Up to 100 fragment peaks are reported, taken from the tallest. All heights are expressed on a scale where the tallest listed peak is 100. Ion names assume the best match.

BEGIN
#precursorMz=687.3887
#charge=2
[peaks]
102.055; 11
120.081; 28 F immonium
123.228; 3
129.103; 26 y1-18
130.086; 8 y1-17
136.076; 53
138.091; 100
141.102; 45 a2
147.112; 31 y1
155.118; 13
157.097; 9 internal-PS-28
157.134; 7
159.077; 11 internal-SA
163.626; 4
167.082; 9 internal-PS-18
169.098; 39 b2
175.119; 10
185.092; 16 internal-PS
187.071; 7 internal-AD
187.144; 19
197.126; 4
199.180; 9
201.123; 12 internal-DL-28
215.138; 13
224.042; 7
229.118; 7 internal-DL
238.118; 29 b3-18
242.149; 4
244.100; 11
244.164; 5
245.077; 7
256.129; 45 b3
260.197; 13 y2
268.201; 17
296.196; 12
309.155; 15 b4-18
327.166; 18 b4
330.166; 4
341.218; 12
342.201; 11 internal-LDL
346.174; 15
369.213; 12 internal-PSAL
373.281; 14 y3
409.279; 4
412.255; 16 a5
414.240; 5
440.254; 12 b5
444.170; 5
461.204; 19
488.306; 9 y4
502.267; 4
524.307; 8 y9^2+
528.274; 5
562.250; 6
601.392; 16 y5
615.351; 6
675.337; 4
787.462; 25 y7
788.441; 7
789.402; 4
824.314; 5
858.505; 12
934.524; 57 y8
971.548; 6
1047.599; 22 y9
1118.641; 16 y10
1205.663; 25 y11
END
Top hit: APSALFADLDLLK (99%)
Modified residues: none | Theoretical neutral mass: 1372.7602 Da | Mass error: +1.9 ppm | Intensity explained: 59% | Protein: Glycerol-1-phosphate dehydrogenase [NAD(P)+] (egsA, P94527) | Precursor neutral mass: 1372.763 Da | Order not shown by the fragments: A1-P2, A7-D8

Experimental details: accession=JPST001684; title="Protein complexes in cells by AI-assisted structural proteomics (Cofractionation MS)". The origin of the sample is Bacillus subtilis subsp. subtilis str. 168. Sample details: strain: 168. Protein cleavage by trypsin. Instrument of acquisition: Q Exactive.